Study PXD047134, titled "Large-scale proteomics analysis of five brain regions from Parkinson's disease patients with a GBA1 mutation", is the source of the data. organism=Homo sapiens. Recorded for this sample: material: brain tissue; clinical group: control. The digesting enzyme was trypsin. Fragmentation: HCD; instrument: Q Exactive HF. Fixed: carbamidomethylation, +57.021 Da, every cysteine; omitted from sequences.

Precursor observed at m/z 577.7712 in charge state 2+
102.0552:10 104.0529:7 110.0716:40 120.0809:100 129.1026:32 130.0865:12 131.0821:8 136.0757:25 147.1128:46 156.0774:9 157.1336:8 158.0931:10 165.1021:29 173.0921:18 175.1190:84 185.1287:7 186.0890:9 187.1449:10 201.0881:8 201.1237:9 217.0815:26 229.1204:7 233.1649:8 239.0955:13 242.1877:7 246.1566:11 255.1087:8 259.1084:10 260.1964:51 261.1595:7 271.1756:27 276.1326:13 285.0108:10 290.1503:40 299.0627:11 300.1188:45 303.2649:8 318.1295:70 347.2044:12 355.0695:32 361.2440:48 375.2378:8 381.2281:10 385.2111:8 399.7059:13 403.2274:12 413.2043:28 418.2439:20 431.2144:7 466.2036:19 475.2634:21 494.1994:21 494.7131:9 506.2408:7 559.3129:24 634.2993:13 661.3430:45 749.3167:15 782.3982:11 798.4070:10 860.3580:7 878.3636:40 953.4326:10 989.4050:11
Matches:
- [-17.0265]-QGSTHWQTAR: confident
Molecular formula: C49H71N17O16
Calculated mass: 1153.5265 Da
Share of listed intensity explained: 22%
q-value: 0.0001
Source protein: Contactin-2 (CNTN2, Q02246)
Location: 753-762
Precursor neutral mass: 1153.528 Da
Residues the ladder does not order: Q1-T4
Labelled peaks: imm H (110.0716), y(1)-NH3 (158.0931), y(1) (175.1190), y(2) (246.1566), y(3) (347.2044), y(6)(2+) (399.7059), a(5) (466.2036), y(4) (475.2634), b(5) (494.1994), y(5) (661.3430), y(6) (798.4070)